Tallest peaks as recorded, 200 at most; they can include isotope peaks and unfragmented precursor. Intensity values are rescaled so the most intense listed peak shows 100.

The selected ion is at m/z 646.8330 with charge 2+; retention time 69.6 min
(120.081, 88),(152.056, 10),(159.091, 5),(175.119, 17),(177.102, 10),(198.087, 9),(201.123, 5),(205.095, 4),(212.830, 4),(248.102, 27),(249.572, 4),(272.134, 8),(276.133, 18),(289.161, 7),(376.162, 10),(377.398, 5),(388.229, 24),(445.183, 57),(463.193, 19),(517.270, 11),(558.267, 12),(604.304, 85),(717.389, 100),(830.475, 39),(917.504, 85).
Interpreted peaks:
m/z 175.12: y1
m/z 289.16: y2
m/z 388.23: y3
m/z 517.27: y4
m/z 604.30: y5
m/z 717.39: y6
m/z 830.48: y7
m/z 917.50: y8
m/z 248.10: b2
m/z 376.16: b3
m/z 463.19: b4
m/z 272.13: y2-NH3
m/z 445.18: b4-H2O
m/z 558.27: b5-H2O
m/z 201.12: int(SL)
m/z 276.13: int(FQ)
m/z 120.08: imm. F
Interpretation: (+43.01)-GFQSLLSEVNR
Estimated confidence: highly likely, 90%
Runners-up: none
PTMs: carbamylation on the N-terminus; Calculated monoisotopic mass: 1291.6521 Da; Intensity explained: 92%; Backbone bonds with an ion: 9 of 10; Species: Homo sapiens; Order not fixed by the main ion series: G1-F2

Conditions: Species: Homo sapiens. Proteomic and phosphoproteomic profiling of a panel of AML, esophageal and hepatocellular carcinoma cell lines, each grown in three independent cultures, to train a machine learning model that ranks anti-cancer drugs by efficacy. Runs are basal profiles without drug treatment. Sample conditions: material: cancer cell line. The proteins underwent trypsin digestion. Recorded on Q Exactive Plus.